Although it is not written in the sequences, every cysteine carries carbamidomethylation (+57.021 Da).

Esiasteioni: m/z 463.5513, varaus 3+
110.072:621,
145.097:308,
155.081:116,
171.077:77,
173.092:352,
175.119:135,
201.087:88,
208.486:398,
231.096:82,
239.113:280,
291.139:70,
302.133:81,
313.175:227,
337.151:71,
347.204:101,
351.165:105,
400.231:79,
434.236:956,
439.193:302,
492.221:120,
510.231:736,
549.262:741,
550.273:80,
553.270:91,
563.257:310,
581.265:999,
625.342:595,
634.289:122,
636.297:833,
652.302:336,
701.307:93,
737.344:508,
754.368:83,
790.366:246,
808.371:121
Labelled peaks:
imm. H 110.072
int. AT-CO 145.097
int. AT-H2O 155.081
int. AT 173.092
y1 175.119
int. EA 201.087
int. TE 231.096
b2 239.113
b6++ 291.139
int. TEA 302.133
y3 347.204
y4 434.236
b4 439.193
b5-H2O 492.221
b5 510.231
y5 549.262
a6 553.270
b6-H2O 563.257
b6 581.265
b7-H2O 634.289
y6 636.297
b7 652.302
y7 737.344
y8-H2O 790.366
y8 808.371
Sequence: HTEAAAATSDSTAR (prob. 99%)
Mods: none; Molecular formula: C54H89N19O24; Calculated mass: 1387.6328 Da; Explained intensity: 83%; Bonds covered: 10 of 13; From protein: YncI copper-binding domain-containing protein (RAM_00475, A0A9R0NQ68); Position in protein: 207-220; Cleavage: one end was not made by the enzyme; Order taken from the database: H1-T2, E3-A4, T12-A13

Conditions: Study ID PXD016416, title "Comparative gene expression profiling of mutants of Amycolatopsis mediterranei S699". Taxonomy: Amycolatopsis mediterranei S699. Sample conditions: material: cells. For digestion, trypsin was used. Instrument = Q Exactive.